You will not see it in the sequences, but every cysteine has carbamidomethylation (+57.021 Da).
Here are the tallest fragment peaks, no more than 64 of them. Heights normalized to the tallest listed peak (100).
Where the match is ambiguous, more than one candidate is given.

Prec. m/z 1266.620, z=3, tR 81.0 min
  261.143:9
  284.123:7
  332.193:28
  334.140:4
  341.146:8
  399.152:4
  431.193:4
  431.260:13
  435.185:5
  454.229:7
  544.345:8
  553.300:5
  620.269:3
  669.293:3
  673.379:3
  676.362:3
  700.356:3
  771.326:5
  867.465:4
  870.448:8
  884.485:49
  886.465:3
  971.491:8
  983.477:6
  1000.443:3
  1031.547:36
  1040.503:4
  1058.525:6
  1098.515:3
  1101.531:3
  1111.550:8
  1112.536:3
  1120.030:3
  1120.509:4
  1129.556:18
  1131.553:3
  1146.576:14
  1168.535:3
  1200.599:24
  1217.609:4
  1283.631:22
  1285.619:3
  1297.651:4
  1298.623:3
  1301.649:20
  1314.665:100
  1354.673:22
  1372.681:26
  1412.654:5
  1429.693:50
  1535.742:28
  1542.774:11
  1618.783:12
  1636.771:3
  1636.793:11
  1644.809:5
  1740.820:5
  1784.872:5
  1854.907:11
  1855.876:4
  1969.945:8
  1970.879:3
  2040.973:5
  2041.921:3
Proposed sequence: AVTYQLGHTSAATAYTFADANTIDPADFPNELVANK
Posterior probability: 0.99
Molecular formula: C169H253N43O57; Calculated monoisotopic mass: 3796.8220 Da; Bonds covered: 24 of 35; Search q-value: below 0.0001; Species: Sordaria macrospora
Interpreted peaks: 1314.67: y12 | 1429.69: y13 | 884.49: y8 | 1031.55: y9 | 332.19: y3 | 1535.74: b15 | 1372.68: b14 | 1200.60: b12 | 1354.67: b14-H2O | 1283.63: b13-H2O | 1301.65: b13 | 1129.56: b11 | 1146.58: y10 | 431.26: y4 | 1618.78: b16-H2O | 1542.77: y14 | 1636.79: b16 | 1854.91: b18 | 870.45: b8 | 1969.95: b19 | 341.15: int(PNE) | 544.35: y5 | 971.49: b9 | 1111.55: b11-H2O | 284.12: int(DPA) | 454.23: int(PNEL) | 1058.53: b10 | 2040.97: b20 | 553.30: int(PNELV) | 1740.82: y16-NH3 | 1412.65: y13-NH3 | 435.19: int(TFAD) | 1297.65: y12-NH3 | 867.47: y8-NH3 | 399.15: int(DPAD) | 431.19: int(PADF) | 334.14: int(FAD) | 1217.61: y11 | 1040.50: b10-H2O | 1112.54: b11-NH3 | 673.38: y6 | 676.36: b6

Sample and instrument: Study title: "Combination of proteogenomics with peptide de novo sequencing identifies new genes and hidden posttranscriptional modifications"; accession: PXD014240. This sample is of Sordaria macrospora origin. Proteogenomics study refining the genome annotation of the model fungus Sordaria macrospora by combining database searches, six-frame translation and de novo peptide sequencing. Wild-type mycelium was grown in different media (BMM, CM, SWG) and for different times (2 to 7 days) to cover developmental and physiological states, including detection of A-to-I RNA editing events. Sample details: strain: R19027 (wild type); genotype: wild type; genome: PRJNA391581; material: mycelium; time: 7 days; medium: BMM liquid medium; method: trypsin digestion, pH 8. Peptides were generated by digestion with trypsin.